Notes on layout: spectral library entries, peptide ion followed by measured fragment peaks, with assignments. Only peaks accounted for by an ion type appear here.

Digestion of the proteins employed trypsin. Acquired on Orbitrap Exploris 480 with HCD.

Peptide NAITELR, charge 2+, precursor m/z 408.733
102.055, Intensität 3.4 [E immonium]; 157.133, Intensität 32.6 [AI-CO internal]; 158.092, Intensität 69.0 [a2]; 169.061, Intensität 3.2 [b2-NH3]; 175.119, Intensität 14.3 [y1]; 185.128, Intensität 8.5 [AI internal]; 186.087, Intensität 46.6 [b2]; 187.145, Intensität 2.6 [IT-CO internal]; 197.130, Intensität 1.6 [IT-H2O internal]; 215.140, Intensität 2.3 [IT internal];
231.099, Intensität 2.1 [TE internal]; 271.176, Intensität 6.7 [a3]; 281.162, Intensität 2.8 [b3-H2O]; 282.144, Intensität 3.3 [b3-NH3]; 288.203, Intensität 30.0 [y2]; 299.171, Intensität 15.9 [b3]; 316.193, Intensität 2.5 [y5^2]; 342.707, Intensität 2.5 [y6-H2O^2]; 343.201, Intensität 2.3 [y6-NH3^2]; 344.184, Intensität 2.0 [ITE internal];
382.211, Intensität 3.0 [b4-H2O]; 399.234, Intensität 1.6 [y3-H2O]; 399.728, Intensität 2.4 [precursor-H2O^2]; 400.224, Intensität 2.6 [b4]; 417.245, Intensität 12.9 [y3]; 500.284, Intensität 2.3 [y4-H2O]; 501.271, Intensität 2.5 [y4-NH3]; 518.294, Intensität 100.0 [y4]; 613.363, Intensität 2.0 [y5-H2O]; 631.378, Intensität 88.4 [y5];
685.393, Intensität 1.5 [y6-NH3]; 702.415, Intensität 15.1 [y6]
Certainty: confident, 99%

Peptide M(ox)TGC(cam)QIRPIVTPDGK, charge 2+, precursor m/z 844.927
129.102, Intensität 15.6 [y1-H2O]; 130.086, Intensität 2.5 [y1-NH3]; 147.113, Intensität 6.0 [y1]; 186.124, Intensität 3.1 [y2-H2O]; 204.134, Intensität 38.6 [y2]; 213.087, Intensität 2.1 [PD internal]; 221.095, Intensität 3.8 [a2]; 249.090, Intensität 5.3 [b2]; 270.109, Intensität 2.6 [PDG internal]; 319.161, Intensität 4.2 [y3];
371.157, Intensität 4.0 [TPDG internal]; 398.202, Intensität 8.5 [y4-H2O]; 416.214, Intensität 52.5 [y4]; 499.251, Intensität 5.8 [y5-H2O]; 517.261, Intensität 23.7 [y5]; 586.801, Intensität 2.3 [b10^2]; 616.329, Intensität 4.9 [y6]; 628.318, Intensität 2.0 [b11-H2O^2]; 637.322, Intensität 3.1 [b11^2]; 720.886, Intensität 5.8 [y13^2];
808.457, Intensität 10.3 [y8-H2O]; 812.927, Intensität 100.0 [precursor-CH4SO^2]; 826.468, Intensität 53.4 [y8]; 835.917, Intensität 15.9 [precursor-H2O^2]; 863.385, Intensität 7.9 [b7]; 982.565, Intensität 8.2 [y9]; 1009.530, Intensität 2.4 [b9-CH4SO]; 1073.522, Intensität 5.6 [b9]; 1095.661, Intensität 3.7 [y10]; 1108.589, Intensität 6.9 [b10-CH4SO];
1172.589, Intensität 18.7 [b10]; 1209.642, Intensität 14.7 [b11-CH4SO]; 1223.720, Intensität 2.6 [y11]; 1273.639, Intensität 34.4 [b11]; 1421.725, Intensität 8.5 [b13-CH4SO]; 1440.771, Intensität 4.3 [y13]; 1485.713, Intensität 13.8 [b13]
Certainty: confident, 99%

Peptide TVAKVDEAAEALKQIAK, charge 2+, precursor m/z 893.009
101.071, Intensität 5.2 [Q immonium]; 129.102, Intensität 84.4 [y1-H2O]; 147.113, Intensität 9.4 [y1]; 173.128, Intensität 29.6 [a2]; 200.139, Intensität 79.0 [y2-H2O]; 201.123, Intensität 35.3 [b2]; 218.150, Intensität 20.2 [y2]; 272.160, Intensität 19.5 [b3]; 299.209, Intensität 5.8 [VAK internal]; 331.234, Intensität 20.4 [y3];
370.245, Intensität 4.6 [LKQ internal]; 400.256, Intensität 23.8 [b4]; 414.235, Intensität 6.1 [AKVD internal]; 441.282, Intensität 10.8 [y4-H2O]; 442.268, Intensität 4.6 [y4-NH3]; 459.293, Intensität 23.9 [y4]; 471.330, Intensität 6.4 [a5]; 481.315, Intensität 12.8 [b5-H2O]; 499.324, Intensität 57.0 [b5]; 543.276, Intensität 10.5 [b11^2];
587.387, Intensität 20.9 [y5]; 614.348, Intensität 24.8 [b6]; 684.382, Intensität 5.3 [y13-H2O^2]; 693.385, Intensität 7.6 [y13^2]; 700.475, Intensität 9.1 [y6]; 718.890, Intensität 8.7 [b14-H2O^2]; 727.898, Intensität 24.5 [b14^2]; 743.391, Intensität 17.7 [b7]; 757.433, Intensität 44.1 [y14^2]; 771.511, Intensität 22.3 [y7];
784.440, Intensität 27.2 [b15^2]; 792.951, Intensität 87.5 [y15^2]; 811.444, Intensität 4.1 [b16-NH3^2]; 814.424, Intensität 16.0 [b8]; 819.957, Intensität 20.7 [b16^2]; 842.491, Intensität 4.9 [y16^2]; 884.007, Intensität 35.6 [precursor-H2O^2]; 900.551, Intensität 20.0 [y8]; 971.589, Intensität 38.5 [y9]; 1014.506, Intensität 14.6 [b10];
1042.625, Intensität 36.0 [y10]; 1085.544, Intensität 14.8 [b11]; 1171.667, Intensität 30.0 [y11]; 1198.629, Intensität 25.0 [b12]; 1286.695, Intensität 100.0 [y12]; 1326.723, Intensität 13.1 [b13]; 1367.764, Intensität 8.1 [y13-H2O]; 1385.764, Intensität 78.9 [y13]; 1454.780, Intensität 8.4 [b14]; 1513.849, Intensität 8.9 [y14];
1567.869, Intensität 9.8 [b15]; 1584.894, Intensität 11.9 [y15]
Certainty: confident, 99%

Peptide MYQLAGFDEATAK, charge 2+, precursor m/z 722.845
101.071, Intensität 59.2 [Q immonium]; 102.055, Intensität 5.5 [E immonium]; 104.053, Intensität 43.5 [M immonium]; 120.081, Intensität 8.1 [F immonium]; 129.102, Intensität 20.6 [y1-H2O]; 136.076, Intensität 23.8 [Y immonium]; 147.113, Intensität 13.8 [y1]; 201.123, Intensität 12.6 [y2-NH3]; 218.150, Intensität 7.8 [y2]; 242.150, Intensität 9.2 [LAG internal];
267.116, Intensität 71.5 [a2]; 295.111, Intensität 23.4 [b2]; 313.189, Intensität 5.6 [QLA internal]; 319.199, Intensität 12.3 [y3]; 390.236, Intensität 10.7 [y4]; 405.216, Intensität 6.7 [YQL internal]; 423.170, Intensität 61.1 [b3]; 519.282, Intensität 13.2 [y5]; 536.253, Intensität 11.4 [b4]; 566.785, Intensität 24.2 [y11-H2O^2];
634.304, Intensität 17.8 [y6]; 781.373, Intensität 16.1 [y7]; 838.395, Intensität 88.6 [y8]; 909.433, Intensität 100.0 [y9]; 1022.516, Intensität 64.6 [y10]; 1133.547, Intensität 19.5 [y11-NH3]; 1150.577, Intensität 22.5 [y11]
Certainty: confident, 99%

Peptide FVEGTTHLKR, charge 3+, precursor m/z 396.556
101.107, Intensität 1.5 [K immonium]; 102.055, Intensität 4.7 [E immonium]; 110.071, Intensität 6.7 [H immonium]; 120.081, Intensität 100.0 [F immonium]; 131.081, Intensität 2.5 [GT-CO internal]; 158.093, Intensität 1.0 [y1-NH3]; 159.077, Intensität 1.7 [GT internal]; 169.061, Intensität 1.9 [EG-H2O internal]; 175.119, Intensität 16.3 [y1]; 187.070, Intensität 2.1 [EG internal];
201.123, Intensität 6.3 [VE-CO internal]; 211.108, Intensität 1.7 [VE-H2O internal]; 219.149, Intensität 59.5 [a2]; 229.118, Intensität 3.9 [VE internal]; 247.143, Intensität 9.5 [b2]; 277.182, Intensität 7.4 [y4^2]; 303.214, Intensität 7.5 [y2]; 318.701, Intensität 1.2 [y5-H2O^2]; 327.706, Intensität 7.5 [y5^2]; 369.229, Intensität 2.0 [y6-H2O^2];
378.230, Intensität 4.6 [y6^2]; 406.740, Intensität 26.4 [y7^2]; 416.298, Intensität 13.0 [y3]; 462.257, Intensität 56.7 [y8-H2O^2]; 471.262, Intensität 53.2 [y8^2]; 511.792, Intensität 1.7 [y9-H2O^2]; 516.248, Intensität 2.4 [b5-H2O]; 520.796, Intensität 18.6 [y9^2]; 553.357, Intensität 12.3 [y4]; 654.404, Intensität 7.8 [y5];
755.454, Intensität 2.9 [y6]; 812.472, Intensität 9.7 [y7]; 941.518, Intensität 2.6 [y8]
Certainty: confident, 99%

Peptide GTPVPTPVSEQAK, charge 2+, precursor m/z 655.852
129.102, Intensität 36.0 [y1-H2O]; 130.086, Intensität 9.9 [y1-NH3]; 131.081, Intensität 3.9 [a2]; 147.113, Intensität 24.0 [y1]; 159.076, Intensität 3.9 [b2]; 201.123, Intensität 6.9 [y2-NH3]; 238.118, Intensität 27.8 [b3-H2O]; 256.129, Intensität 14.6 [b3]; 327.203, Intensität 10.1 [a4]; 355.198, Intensität 8.5 [b4];
379.706, Intensität 11.5 [y7^2]; 478.755, Intensität 23.1 [y9^2]; 562.283, Intensität 5.3 [y5]; 758.404, Intensität 34.0 [y7]; 859.452, Intensität 4.5 [y8]; 938.494, Intensität 4.8 [y9-H2O]; 956.504, Intensität 100.0 [y9]
Certainty: confident, 99%